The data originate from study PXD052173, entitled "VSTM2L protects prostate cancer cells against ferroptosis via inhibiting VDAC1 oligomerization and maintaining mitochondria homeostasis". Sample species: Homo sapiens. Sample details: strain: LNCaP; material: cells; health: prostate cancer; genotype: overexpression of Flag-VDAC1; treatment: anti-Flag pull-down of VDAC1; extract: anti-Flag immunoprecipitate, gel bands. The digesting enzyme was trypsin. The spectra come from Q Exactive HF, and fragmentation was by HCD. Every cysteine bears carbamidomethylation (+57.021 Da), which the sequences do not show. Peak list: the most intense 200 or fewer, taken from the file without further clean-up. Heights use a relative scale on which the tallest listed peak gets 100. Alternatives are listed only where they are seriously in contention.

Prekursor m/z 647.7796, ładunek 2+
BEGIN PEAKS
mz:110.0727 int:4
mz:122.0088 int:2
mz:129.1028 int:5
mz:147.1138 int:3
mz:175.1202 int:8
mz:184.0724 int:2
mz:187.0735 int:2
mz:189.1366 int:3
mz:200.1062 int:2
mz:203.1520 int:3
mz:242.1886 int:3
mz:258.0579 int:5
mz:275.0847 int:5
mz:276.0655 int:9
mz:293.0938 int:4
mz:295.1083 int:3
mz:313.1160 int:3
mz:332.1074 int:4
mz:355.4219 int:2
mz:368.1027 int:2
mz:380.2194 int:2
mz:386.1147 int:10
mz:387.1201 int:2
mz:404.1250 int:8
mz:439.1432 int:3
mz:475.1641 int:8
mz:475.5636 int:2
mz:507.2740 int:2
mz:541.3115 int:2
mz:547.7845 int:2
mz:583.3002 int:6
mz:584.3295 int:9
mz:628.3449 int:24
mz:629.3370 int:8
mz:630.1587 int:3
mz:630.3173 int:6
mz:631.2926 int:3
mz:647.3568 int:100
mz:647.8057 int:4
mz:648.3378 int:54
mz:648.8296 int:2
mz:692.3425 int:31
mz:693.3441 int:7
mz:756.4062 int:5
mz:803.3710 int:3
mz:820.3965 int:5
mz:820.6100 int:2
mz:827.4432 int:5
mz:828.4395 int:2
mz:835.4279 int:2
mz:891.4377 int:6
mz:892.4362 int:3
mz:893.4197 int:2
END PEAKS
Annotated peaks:
692.3425,y(6)
628.3449,y(6)-CH4SO
386.1147,b(3)-H2O
276.0655,b(2)
475.1641,b(4)
175.1202,y(1)
404.1250,b(3)
693.3441,y(6) isotope
891.4377,y(8)
827.4432,y(8)-CH4SO
756.4062,y(7)-CH4SO
258.0579,b(2)-H2O
820.3965,y(7)
803.3710,y(7)-NH3
892.4362,y(8) isotope
387.1201,b(3)-H2O isotope
828.4395,y(8)-CH4SO isotope
Candidate: [+27.9949]-SCQAQPTTM[+15.9949]AR
Confidence in the match: 0.80
Other candidates: [+27.9949]-SCQAQP[+15.9949]TTMAR (confidence 0.05)
Too few site-determining ions to place the modification firmly.
Source protein: Kappa-casein (CSN3, P02668); Position in protein: 108-118